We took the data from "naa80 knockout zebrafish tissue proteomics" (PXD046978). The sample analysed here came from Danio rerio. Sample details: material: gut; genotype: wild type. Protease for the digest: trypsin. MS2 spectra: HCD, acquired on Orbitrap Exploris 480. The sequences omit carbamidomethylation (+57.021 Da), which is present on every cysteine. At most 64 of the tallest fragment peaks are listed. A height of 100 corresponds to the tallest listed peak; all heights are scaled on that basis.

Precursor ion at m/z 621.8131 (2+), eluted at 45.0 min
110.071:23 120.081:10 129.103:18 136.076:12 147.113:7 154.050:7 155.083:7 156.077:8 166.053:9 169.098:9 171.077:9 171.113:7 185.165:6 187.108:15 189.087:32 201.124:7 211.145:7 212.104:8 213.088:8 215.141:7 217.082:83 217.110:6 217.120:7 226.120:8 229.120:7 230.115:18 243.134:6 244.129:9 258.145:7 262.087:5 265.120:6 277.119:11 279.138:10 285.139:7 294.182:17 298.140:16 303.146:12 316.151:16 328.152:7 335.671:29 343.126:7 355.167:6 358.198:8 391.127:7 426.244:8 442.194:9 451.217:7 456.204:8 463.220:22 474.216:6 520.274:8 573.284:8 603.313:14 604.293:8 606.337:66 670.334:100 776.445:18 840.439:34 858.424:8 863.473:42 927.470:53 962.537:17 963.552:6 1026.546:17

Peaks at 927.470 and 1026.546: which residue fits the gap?
With a residue mass of 99.068, valine (V) matches the gap of 99.076.

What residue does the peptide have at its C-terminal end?
Arginine (R)

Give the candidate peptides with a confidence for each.
* SEVSGLPM[Oxidation]GPPR - 99%

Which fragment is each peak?
b7	670.334
b2	217.082
y6-CH4SO	606.337
y9	927.470
y9-CH4SO	863.473
y8	840.439
a2	189.087
y6^2	335.671
y8-CH4SO	776.445
y10-CH4SO	962.537
y10	1026.546
b3	316.151
b3-H2O	298.140
int. VS	187.108
int. VS-H2O	169.098
int. VSG	244.129
b5-H2O	442.194
b6	573.284
y4	426.244
int. VSG-H2O	226.120
int. LP	211.145
int. EV-CO	201.124
int. GL	171.113
int. SGL	258.145
int. EV	229.120
int. GP	155.083

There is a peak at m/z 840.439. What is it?
m/z 840.439 is labelled y8, which refers to the last 8 residues (GLPMGPPR), charge 1+.

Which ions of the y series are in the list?
y4, y6, y8, y9 and y10.